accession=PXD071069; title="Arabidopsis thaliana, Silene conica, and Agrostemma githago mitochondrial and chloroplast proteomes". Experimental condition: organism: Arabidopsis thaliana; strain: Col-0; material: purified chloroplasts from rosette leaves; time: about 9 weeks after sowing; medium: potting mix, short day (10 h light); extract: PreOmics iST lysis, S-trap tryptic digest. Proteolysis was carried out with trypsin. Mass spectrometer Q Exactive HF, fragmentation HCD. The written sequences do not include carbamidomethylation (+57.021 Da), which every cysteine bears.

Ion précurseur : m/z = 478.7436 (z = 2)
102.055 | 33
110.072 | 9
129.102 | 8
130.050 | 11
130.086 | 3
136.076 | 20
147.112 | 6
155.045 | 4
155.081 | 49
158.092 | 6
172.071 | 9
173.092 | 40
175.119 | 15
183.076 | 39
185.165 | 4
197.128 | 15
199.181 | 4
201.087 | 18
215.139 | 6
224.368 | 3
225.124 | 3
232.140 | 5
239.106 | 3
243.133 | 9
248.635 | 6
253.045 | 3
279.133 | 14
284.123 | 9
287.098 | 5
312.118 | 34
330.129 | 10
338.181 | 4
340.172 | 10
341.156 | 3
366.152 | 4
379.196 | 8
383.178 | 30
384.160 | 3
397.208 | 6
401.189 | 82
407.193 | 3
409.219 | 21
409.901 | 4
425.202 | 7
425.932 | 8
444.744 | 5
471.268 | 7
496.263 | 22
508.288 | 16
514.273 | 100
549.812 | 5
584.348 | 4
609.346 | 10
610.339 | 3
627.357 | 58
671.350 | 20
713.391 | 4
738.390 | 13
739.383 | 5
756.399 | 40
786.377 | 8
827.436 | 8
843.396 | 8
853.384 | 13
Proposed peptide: EAELQGGPR [99%]
Mods: none
Chemical formula: C39H65N13O15
Error: +0.4 ppm
Intensity explained: 52%
Backbone bonds with an ion: 5 of 8
Order not shown by the fragments: Q5-P8
Annotation:
m/z 102.055: a1
m/z 155.081: internal GP
m/z 158.092: y1-NH3
m/z 173.092: a2
m/z 175.119: y1
m/z 183.076: b2-H2O
m/z 201.087: b2
m/z 215.139: internal EL-CO
m/z 225.124: internal EL-H2O
m/z 243.133: internal EL
m/z 312.118: b3-H2O
m/z 330.129: b3
m/z 425.202: b4-H2O
m/z 514.273: y5
m/z 627.357: y6
m/z 738.390: y7-H2O
m/z 756.399: y7
m/z 827.436: y8